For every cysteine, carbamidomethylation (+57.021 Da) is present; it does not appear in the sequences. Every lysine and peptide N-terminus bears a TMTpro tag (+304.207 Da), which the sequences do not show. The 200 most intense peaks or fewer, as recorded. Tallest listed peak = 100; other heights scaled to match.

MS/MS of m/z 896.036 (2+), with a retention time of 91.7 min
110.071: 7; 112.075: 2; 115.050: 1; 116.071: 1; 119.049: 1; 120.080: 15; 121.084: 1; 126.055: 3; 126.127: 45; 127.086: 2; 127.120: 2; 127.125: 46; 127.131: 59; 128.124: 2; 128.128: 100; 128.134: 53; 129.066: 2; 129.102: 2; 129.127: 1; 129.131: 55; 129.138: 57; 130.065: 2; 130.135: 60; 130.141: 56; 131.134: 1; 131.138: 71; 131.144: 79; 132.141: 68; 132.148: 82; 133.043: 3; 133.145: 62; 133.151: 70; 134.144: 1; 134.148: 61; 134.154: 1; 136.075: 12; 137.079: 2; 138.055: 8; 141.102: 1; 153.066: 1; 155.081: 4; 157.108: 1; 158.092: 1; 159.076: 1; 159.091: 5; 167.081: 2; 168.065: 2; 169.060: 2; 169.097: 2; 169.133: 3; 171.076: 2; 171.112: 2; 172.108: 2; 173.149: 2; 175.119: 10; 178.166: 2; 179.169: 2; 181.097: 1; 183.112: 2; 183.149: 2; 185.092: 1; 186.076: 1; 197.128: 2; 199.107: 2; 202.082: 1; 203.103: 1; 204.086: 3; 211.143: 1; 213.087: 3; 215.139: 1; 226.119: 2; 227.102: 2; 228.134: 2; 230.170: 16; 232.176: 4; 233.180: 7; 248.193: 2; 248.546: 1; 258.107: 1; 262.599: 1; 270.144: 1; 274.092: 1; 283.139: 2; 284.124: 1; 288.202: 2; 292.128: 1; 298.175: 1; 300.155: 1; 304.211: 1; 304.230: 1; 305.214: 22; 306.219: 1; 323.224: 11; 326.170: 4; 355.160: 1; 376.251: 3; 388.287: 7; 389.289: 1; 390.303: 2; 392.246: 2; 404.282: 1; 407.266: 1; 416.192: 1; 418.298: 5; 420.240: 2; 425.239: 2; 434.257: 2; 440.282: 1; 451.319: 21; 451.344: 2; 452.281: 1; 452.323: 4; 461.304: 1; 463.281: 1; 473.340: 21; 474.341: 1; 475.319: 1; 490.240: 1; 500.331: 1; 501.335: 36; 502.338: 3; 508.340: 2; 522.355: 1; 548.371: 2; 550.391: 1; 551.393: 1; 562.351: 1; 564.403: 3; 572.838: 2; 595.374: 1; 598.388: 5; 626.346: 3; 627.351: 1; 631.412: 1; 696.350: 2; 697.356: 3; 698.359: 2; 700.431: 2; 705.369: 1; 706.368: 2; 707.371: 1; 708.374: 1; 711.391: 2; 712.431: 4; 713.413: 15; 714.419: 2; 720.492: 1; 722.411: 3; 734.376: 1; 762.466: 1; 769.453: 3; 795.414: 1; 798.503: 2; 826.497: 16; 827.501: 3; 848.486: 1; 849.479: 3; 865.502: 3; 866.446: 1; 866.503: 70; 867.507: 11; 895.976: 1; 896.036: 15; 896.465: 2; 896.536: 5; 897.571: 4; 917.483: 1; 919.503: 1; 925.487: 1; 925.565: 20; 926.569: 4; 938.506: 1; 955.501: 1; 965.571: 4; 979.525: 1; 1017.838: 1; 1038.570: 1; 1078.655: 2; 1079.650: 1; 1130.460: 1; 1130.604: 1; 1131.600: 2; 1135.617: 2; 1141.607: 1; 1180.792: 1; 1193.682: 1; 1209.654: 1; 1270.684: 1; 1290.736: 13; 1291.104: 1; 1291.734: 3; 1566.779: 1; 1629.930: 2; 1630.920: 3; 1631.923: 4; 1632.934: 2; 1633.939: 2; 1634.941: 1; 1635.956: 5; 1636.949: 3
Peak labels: 120.08 [imm. F], 121.08 [imm. F M+1], 126.13 [reporter ion], 127.09 [internal PG-CO], 127.12 [reporter ion], 127.13 [reporter ion], 127.13 [reporter ion], 128.12 [reporter ion], 128.13 [reporter ion], 128.13 [reporter ion], 129.13 [reporter ion], 129.13 [reporter ion], 129.14 [reporter ion], 130.14 [reporter ion], 130.14 [reporter ion], 131.13 [reporter ion], 131.14 [reporter ion], 131.14 [reporter ion], 132.14 [reporter ion], 132.15 [reporter ion], 133.15 [reporter ion], 133.15 [reporter ion], 134.14 [reporter ion], 134.15 [reporter ion], 134.15 [reporter ion], 155.08 [internal PG], 169.13 [internal VP-CO], 185.09 [internal PD-CO], 197.13 [internal VP], 213.09 [internal PD], 305.21 [whole tag], 306.22 [whole tag M+1], 326.17 [internal PDL], 416.19 [internal PGNF], 425.24 [y5-NH3++], 451.32 [y1], 452.32 [y1 M+1], 473.34 [a2], 474.34 [a2 M+1], 501.34 [b2], 502.34 [b2 M+1], 598.39 [b3], 712.43 [y3], 713.41 [b4], 714.42 [b4 M+1], 769.45 [y4], 798.50 [a5], 826.50 [b5], 827.50 [b5 M+1], 849.48 [y5-NH3], 866.50 [y5], 867.51 [y5 M+1], 896.04 [parent++], 896.54 [parent++ M+1], 897.57 [a6], 925.57 [b6], 926.57 [b6 M+1], 965.57 [y6], 1078.66 [y7], 1079.65 [y7 M+1], 1193.68 [b9], 1290.74 [y9], 1291.73 [y9 M+1]
Rank 1: PVPDLVPGNFK
Chance of being right: 99%
Other candidates: none
Formula: C72[13C]14H137N15[15N]4O21 | Calculated monoisotopic mass: 1790.0588 Da | Bonds covered: 9 of 10 | From protein: Fibrinogen alpha chain (FGA, P02671) | Location: 228-238 | Observed mass: 1790.057 Da | Stretches of unproven order: P1-V2

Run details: The sample was taken from Homo sapiens. The peptides come from proteins digested with trypsin. Fragmentation: HCD; instrument: Orbitrap Exploris 480.